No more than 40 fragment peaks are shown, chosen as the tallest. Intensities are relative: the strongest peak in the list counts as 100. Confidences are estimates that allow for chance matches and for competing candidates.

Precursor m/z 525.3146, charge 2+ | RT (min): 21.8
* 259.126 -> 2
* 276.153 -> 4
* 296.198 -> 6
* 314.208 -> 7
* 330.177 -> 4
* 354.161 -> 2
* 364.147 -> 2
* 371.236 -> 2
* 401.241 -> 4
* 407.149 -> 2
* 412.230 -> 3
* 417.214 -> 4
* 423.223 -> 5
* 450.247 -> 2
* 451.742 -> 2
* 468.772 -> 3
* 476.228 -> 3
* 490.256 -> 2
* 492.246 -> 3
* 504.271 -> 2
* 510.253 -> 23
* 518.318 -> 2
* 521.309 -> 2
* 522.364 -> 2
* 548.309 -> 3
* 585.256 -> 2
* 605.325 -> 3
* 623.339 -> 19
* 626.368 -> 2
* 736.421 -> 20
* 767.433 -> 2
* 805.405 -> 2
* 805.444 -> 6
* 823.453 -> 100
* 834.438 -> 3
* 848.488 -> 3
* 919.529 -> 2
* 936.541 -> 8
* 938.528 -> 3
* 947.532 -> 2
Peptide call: LISILSFEK - firm, 99%
Calculated monoisotopic mass: 1048.6168 Da
Error: -2.1 ppm
Explained intensity: 81%
Measured neutral mass: 1048.615 Da
Residues whose order the peaks leave open: E8-K9
Peak labels:
* 259.126 -> 2 = y2-NH3+
* 276.153 -> 4 = y2+
* 296.198 -> 6 = b3-H2O+
* 314.208 -> 7 = b3+
* 330.177 -> 4 = unassigned
* 354.161 -> 2 = unassigned
* 364.147 -> 2 = SFE internal
* 371.236 -> 2 = unassigned
* 401.241 -> 4 = SILS internal
* 407.149 -> 2 = unassigned
* 412.230 -> 3 = y7++
* 417.214 -> 4 = unassigned
* 423.223 -> 5 = y3+
* 450.247 -> 2 = unassigned
* 451.742 -> 2 = unassigned
* 468.772 -> 3 = y8++
* 476.228 -> 3 = unassigned
* 490.256 -> 2 = unassigned
* 492.246 -> 3 = y4-H2O+
* 504.271 -> 2 = unassigned
* 510.253 -> 23 = y4+
* 518.318 -> 2 = unassigned
* 521.309 -> 2 = unassigned
* 522.364 -> 2 = b5-H2O+
* 548.309 -> 3 = unassigned
* 585.256 -> 2 = unassigned
* 605.325 -> 3 = y5-H2O+
* 623.339 -> 19 = y5+
* 626.368 -> 2 = unassigned
* 736.421 -> 20 = y6+
* 767.433 -> 2 = unassigned
* 805.405 -> 2 = unassigned
* 805.444 -> 6 = y7-H2O+
* 823.453 -> 100 = y7+
* 834.438 -> 3 = unassigned
* 848.488 -> 3 = unassigned
* 919.529 -> 2 = unassigned
* 936.541 -> 8 = y8+
* 938.528 -> 3 = unassigned
* 947.532 -> 2 = unassigned

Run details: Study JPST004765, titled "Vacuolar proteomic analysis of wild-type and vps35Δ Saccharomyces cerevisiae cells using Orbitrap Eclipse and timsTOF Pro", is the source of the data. Sample from Saccharomyces cerevisiae. The protein sample was treated with trypsin for digestion.